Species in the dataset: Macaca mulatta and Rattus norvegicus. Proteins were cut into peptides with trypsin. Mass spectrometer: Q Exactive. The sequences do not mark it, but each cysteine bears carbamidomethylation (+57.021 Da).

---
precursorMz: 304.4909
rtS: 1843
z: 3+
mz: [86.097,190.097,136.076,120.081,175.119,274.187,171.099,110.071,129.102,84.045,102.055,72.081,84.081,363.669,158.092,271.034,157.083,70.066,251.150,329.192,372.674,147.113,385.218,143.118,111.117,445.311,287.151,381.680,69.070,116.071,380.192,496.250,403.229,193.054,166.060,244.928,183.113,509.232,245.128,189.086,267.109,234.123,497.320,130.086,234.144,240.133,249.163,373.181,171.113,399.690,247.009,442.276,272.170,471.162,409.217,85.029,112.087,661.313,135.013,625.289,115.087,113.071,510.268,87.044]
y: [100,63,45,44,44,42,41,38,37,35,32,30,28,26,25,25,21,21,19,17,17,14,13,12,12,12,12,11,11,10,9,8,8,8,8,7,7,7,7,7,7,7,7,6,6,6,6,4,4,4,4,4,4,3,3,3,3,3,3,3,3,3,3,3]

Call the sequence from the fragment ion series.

In neutral form, the 3+ precursor at m/z 304.4909 has a mass of 910.451 Da.

The y ions, taken from the C-terminus, build up from water plus a proton (19.018):
y1 175.119: +156.101 = R
y2 274.187: +99.068 = V
y3 403.229: +129.042 = E
y5 661.313: +258.084 = possibly E + E
Last y ion to whole peptide (MH+): 250.15 = maybe H + L/I; order not shown

b-ion series, N-terminus onward, starting at 1.007 (a proton):
b2 251.150: +250.143 = maybe H + L/I; order not shown
b3 380.192: +129.042 = E
b4 509.232: +129.040 = E
MH+ - H2O - last b ion: 384.22 = a gap of unknown composition

Sequence with mass gaps: [gap 250.143]EEEVR.

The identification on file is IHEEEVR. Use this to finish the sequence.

250.143 = IH (calculated 250.143)
Peptide mass: 910.451 Da (calculated).

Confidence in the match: 0.99
Assignments: 72.081 = imm V; 84.045 = imm E-H2O; 86.097 = imm L/I; 102.055 = imm E; 110.071 = imm H; 112.087 = imm R-NH3; 158.092 = y1-NH3; 175.119 = y1; 251.150 = b2; 274.187 = y2; 380.192 = b3; 385.218 = y3-H2O; 399.690 = y6++; 403.229 = y3; 509.232 = b4; 661.313 = y5